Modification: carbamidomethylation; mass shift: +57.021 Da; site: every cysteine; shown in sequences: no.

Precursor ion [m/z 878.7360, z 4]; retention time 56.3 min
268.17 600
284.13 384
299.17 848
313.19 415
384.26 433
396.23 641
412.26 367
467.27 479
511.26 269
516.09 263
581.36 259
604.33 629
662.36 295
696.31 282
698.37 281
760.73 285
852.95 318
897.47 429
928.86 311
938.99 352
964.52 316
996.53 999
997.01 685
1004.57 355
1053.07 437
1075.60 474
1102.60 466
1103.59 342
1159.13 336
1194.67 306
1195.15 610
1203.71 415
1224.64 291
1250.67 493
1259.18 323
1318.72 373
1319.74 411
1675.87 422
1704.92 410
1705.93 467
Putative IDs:
  GVAALTTDPAVQAIVLDTASDALDKASSLIEEAKK: very likely
Molecular formula: C152H259N39O55
Theoretical neutral mass: 3510.8669 Da
Matched intensity: 61%
Bonds covered: 15 of 34
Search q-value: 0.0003
Peak assignments: int(PAV) (268.17), int(DPA) (284.13), b4 (299.17), int(QAI) (313.19), a5 (384.26), int(PAVQ) (396.23), b5 (412.26), y5 (604.33), y16^2 (852.95), b10 (897.47), y18^2 (938.99), b11 (996.53), y9 (1004.57), y20^2 (1053.07), y10 (1075.60), y21^2 (1102.60), y22^2 (1159.13), y23^2 (1194.67), y11 (1203.71), y12 (1318.72), y16 (1704.92), y16 M+1 (1705.93)

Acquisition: Organisms in this study: Rattus norvegicus and Cavia porcellus. Conditions of this sample: run type: fraction series; material: cochlea (whole tissue); health: healthy; extract: SDS-PAGE in-gel trypsin digest; fraction: gel slice 2. Protease: trypsin. MS2 spectra: HCD, acquired on Q Exactive.